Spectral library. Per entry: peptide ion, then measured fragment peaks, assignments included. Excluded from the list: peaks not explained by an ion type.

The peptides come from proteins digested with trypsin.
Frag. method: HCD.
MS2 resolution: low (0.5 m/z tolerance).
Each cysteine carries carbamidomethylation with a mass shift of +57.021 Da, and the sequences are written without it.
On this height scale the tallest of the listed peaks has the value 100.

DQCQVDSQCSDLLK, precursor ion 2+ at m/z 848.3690
147.1	9	y1+
178.1	100	y3-H2O++
226.1	8	b2-H2O+
227.1	10	b2-NH3+
244.1	25	b2+
260.1	10	y2+
373.3	7	y3+
404.2	10	b3+
488.3	6	y4+
515.2	4	b4-NH3+
532.2	3	b4+
575.4	8	y5+
576.4	4	y5+ M+1
735.5	7	y6+
736.5	4	y6+ M+1
863.6	4	y7+
950.6	16	y8+
951.6	7	y8+ M+1
1065.7	20	y9+
1066.6	6	y9+ M+1
1164.8	9	y10+
1165.7	7	y10+ M+1
1275.7	4	y11-NH3+
Estimated confidence: confident, 99%

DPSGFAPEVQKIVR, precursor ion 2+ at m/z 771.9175
157.1	4	y1-H2O+
175.1	9	y1+
185.1	21	a2+
213.1	9	b2+
274.2	8	y2+
282.1	11	b3-H2O+
300.2	7	b3+
339.2	19	b4-H2O+
357.2	11	b4+
387.4	5	y3+
476.3	16	a5+
484.8	8	y8++
504.3	9	b5+
515.4	5	y4+
575.3	15	b6+
576.3	4	b6+ M+1
643.5	7	y5+
714.5	4	y13++
742.6	19	y6+
743.5	9	y6+ M+1
871.7	8	y7+
951.7	7	y8-NH3+
968.7	100	y8+
969.7	47	y8+ M+1
1039.8	44	y9+
1040.8	23	y9+ M+1
1186.8	20	y10+
1187.8	12	y10+ M+1
1243.9	24	y11+
1244.9	15	y11+ M+1
1330.9	15	y12+
1331.9	13	y12+ M+1
Estimated confidence: confident, 99%

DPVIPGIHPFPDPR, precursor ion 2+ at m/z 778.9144
175.1	12	y1+
185.2	4	a2+
213.1	10	b2+
254.2	3	y2-H2O+
255.1	5	y2-NH3+
272.2	100	y2+
284.2	2	a3+
294.1	3	b3-H2O+
312.2	30	b3+
397.3	2	a4+
425.2	5	b4+
728.4	7	y6+
729.4	3	y6+ M+1
865.6	3	y7+
1073.7	2	b10+
1132.7	30	y10+
1133.7	15	y10+ M+1
1170.8	6	b11+
1171.8	4	b11+ M+1
Estimated confidence: confident, 99%

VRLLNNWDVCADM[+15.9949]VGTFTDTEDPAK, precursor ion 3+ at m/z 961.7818
147.2	11	y1+
159.1	26	immonium W
218.2	11	y2+
256.2	10	b2+
297.2	9	y3-H2O+
315.3	75	y3+
430.3	21	y4+
482.4	14	b4+
542.4	12	y5-NH3+
596.4	14	b5+
660.4	10	y6+
710.6	18	b6+
711.5	8	b6+ M+1
775.4	16	y7+
876.6	14	y8+
877.4	10	y8+ M+1
896.6	8	b7+
994.7	10	y18++
1011.7	100	b8+
1012.7	48	b8+ M+1
1023.6	25	y9+
1024.5	8	y9+ M+1
1110.8	41	b9+
1111.8	30	b9+ M+1
1124.6	12	y10+
1181.7	70	y11+
1182.7	44	y11+ M+1
1242.8	7	a10+
1262.8	7	y12-H2O+
1270.8	12	b10+
1280.9	7	y12+
1281.9	7	y12+ M+1
1314.8	7	y23++
1456.9	15	b12+
1457.9	15	b12+ M+1
Estimated confidence: confident, 99%

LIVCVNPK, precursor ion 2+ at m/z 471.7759
129.1	31	y1-H2O+
147.1	21	y1+
199.2	100	a2+
226.1	13	y2-H2O+
227.2	25	b2+
244.2	55	y2+
341.2	14	y3-NH3+
358.2	25	y3+
457.4	18	y4+
617.4	18	y5+
716.4	44	y6+
717.5	20	y6+ M+1
Estimated confidence: confident, 99%